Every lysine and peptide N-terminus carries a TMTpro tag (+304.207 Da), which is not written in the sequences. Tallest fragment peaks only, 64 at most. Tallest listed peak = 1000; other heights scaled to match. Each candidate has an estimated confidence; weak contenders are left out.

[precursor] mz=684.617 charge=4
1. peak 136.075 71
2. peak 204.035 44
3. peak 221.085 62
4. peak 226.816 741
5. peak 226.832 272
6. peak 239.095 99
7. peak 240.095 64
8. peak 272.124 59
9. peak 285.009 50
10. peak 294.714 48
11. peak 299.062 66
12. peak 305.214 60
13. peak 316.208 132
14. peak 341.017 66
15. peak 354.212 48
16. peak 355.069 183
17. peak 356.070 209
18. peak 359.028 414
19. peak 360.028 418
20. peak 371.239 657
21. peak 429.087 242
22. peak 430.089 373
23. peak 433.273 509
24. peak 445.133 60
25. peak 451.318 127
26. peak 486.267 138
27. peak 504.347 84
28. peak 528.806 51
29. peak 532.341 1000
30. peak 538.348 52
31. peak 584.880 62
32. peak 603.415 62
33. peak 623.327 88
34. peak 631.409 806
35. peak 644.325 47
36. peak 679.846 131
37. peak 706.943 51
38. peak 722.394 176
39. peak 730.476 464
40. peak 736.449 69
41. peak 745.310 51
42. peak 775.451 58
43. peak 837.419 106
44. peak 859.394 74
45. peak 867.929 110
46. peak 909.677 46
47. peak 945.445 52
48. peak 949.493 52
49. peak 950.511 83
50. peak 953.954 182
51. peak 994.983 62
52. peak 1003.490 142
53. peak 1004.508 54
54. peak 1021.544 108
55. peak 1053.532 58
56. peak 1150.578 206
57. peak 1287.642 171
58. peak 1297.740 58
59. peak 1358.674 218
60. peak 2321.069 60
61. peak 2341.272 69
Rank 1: QVVVVGDYNVAHEAIDVHDPVR (prob. 0.99)
Chemical formula: C115[13C]7H192N32[15N]2O37
Intensity explained: 57%
Bond coverage: 16 of 21
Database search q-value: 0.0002
Source protein: Exodeoxyribonuclease III (Bd3524, Q6MHL6)
Neutral mass: 2734.439 Da
Order not fixed by the main ion series: G6-D7, Y8-V10, P20-R22
Annotation: {"136.075": "Y immonium", "272.124": "internal VGD", "305.214": "whole tag", "354.212": "y3-NH3", "371.239": "y3", "433.273": "b1", "486.267": "y4", "504.347": "a2", "532.341": "b2", "603.415": "a3", "623.327": "y5", "631.409": "b3", "644.325": "y11²⁺", "679.846": "y12²⁺", "722.394": "y6", "730.476": "b4", "837.419": "y7", "867.929": "y15²⁺", "945.445": "y17-NH3²⁺", "950.511": "y8", "953.954": "y17²⁺", "994.983": "y18-NH3²⁺", "1003.490": "y18²⁺", "1004.508": "y9-NH3", "1021.544": "y9", "1150.578": "y10", "1287.642": "y11", "1358.674": "y12"}

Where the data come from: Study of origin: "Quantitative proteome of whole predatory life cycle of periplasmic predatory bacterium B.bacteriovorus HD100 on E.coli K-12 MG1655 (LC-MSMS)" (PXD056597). Taxonomy: Bdellovibrio bacteriovorus HD100. Recorded for this sample: strain: HD100 and K-12 MG1655; material: cell pellet; genotype: wild type; medium: Ca/HEPES buffer. Peptides were produced with trypsin as the protease. Analysis was carried out on Orbitrap Fusion Lumos.